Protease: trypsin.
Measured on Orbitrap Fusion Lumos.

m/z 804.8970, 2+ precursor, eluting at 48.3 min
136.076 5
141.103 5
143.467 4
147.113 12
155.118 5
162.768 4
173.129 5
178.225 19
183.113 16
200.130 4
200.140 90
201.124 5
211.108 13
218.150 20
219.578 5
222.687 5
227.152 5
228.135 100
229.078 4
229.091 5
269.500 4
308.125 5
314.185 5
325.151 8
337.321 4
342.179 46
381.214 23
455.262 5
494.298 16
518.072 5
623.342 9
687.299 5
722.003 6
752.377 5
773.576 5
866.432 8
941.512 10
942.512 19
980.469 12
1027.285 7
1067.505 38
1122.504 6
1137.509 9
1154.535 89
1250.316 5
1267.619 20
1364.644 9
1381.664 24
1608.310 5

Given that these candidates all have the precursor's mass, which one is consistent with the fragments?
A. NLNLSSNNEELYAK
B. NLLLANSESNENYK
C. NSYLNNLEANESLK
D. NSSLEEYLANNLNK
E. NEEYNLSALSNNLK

Option A: NLNLSSNNEELYAK. The matched b and y ions number 15 for A, 3 for B, 1 for C, 1 for D and 1 for E.

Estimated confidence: high, 99%
Peak identities:
  147.113 y1
  218.150 y2
  381.214 y3
  494.298 y4
  623.342 y5
  752.377 y6
  866.432 y7
  980.469 y8
  1067.505 y9
  1154.535 y10
  1267.619 y11
  1381.664 y12
  228.135 b2
  342.179 b3
  455.262 b4
  201.124 y2-NH3
  1137.509 y10-NH3
  1364.644 y12-NH3
  211.108 b2-NH3
  325.151 b3-NH3
  200.140 a2
  314.185 a3
  136.076 imm. Y